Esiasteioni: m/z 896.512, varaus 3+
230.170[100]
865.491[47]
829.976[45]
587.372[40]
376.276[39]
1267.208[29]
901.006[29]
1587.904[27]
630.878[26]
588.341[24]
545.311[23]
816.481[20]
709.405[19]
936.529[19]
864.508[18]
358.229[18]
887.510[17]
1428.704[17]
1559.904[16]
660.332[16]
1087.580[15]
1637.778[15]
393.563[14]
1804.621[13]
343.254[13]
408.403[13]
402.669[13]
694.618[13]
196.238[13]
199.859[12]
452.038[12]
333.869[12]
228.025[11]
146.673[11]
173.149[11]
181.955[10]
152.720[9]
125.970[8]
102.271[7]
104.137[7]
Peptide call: [TMT6plex]-VSESEGK[TMT6plex]LEGLAAAAAGTPNK[TMT6plex]
Assignment confidence: 99%
Other possibilities: n/a
Modified residues: a TMT 6/10/11-plex tag on the N-terminus, a TMT 6/10/11-plex tag on K7 and a TMT 6/10/11-plex tag on K21
Molecular formula: C108[13C]12H202N27[15N]3O38
Ion assignments: whole tag = 230.170, y1 = 376.276, b3 = 545.311, y3 = 587.372, b7²⁺ = 588.341, b9²⁺ = 709.405, y6 = 816.481, b12²⁺ = 829.976, b13²⁺ = 865.491, y7 = 887.510, b14²⁺ = 901.006, b15²⁺ = 936.529, a11 = 1559.904, b11 = 1587.904

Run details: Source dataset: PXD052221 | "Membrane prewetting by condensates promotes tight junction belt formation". The sample derives from Canis lupus familiaris. Experimental condition: strain: MDCK-II. Digestion: trypsin. Data acquired on Orbitrap Fusion Lumos.